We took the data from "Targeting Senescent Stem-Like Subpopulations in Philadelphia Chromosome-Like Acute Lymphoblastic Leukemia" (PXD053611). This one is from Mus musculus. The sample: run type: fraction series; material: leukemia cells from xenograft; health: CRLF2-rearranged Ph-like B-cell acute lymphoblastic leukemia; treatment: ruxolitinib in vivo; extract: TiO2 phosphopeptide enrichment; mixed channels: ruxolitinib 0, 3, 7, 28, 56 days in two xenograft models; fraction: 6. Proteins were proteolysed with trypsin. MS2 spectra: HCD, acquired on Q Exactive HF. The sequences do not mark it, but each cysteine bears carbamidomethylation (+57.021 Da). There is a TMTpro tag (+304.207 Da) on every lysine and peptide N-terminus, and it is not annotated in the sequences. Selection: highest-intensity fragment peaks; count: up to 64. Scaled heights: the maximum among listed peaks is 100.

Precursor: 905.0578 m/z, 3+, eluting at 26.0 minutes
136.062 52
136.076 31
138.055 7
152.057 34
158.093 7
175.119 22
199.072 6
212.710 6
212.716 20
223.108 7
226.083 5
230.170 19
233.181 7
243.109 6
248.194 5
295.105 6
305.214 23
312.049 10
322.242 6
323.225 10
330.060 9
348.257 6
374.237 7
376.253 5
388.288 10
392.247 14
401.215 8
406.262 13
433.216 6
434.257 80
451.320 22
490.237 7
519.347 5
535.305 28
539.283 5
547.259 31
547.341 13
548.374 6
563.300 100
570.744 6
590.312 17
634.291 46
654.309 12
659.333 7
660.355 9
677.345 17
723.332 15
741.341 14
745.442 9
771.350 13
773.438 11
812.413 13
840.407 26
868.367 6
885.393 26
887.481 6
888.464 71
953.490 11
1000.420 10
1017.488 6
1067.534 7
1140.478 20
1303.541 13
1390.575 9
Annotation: 175.119 y1 +R, 433.216 y5, 490.237 y6 +G, 547.259 y7 +G, 634.291 y8 +S, 771.350 y9 +H, 885.393 y10 +N, 1000.420 y11 +D, 392.247 b1 +S, 539.283 b2 +M[+15.9949], 654.309 b3 +D, 741.341 b4 +S, 1017.488 b6 +YL, 158.093 y1-NH3, 868.367 y10-NH3, 1140.478 y13-CH4SO, 1303.541 y14-CH4SO, 1390.575 y15-CH4SO, 590.312 b3-CH4SO, 677.345 b4-CH4SO, 723.332 b4-H2O, 840.407 b5-CH4SO, 953.490 b6-CH4SO, 1067.534 b7-CH4SO, 136.076 imm Y, 305.214 intact tag
Plausible peptides: {"SM[+15.9949]DSYLNQSYGM[+15.9949]DNHSGGGGGSR": "confident"}
Chemical formula: C102[13C]7H166N32[15N]2O43S2 | Theoretical neutral mass: 2712.1465 Da | Explained intensity: 39% | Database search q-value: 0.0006 | Neutral mass: 2712.152 Da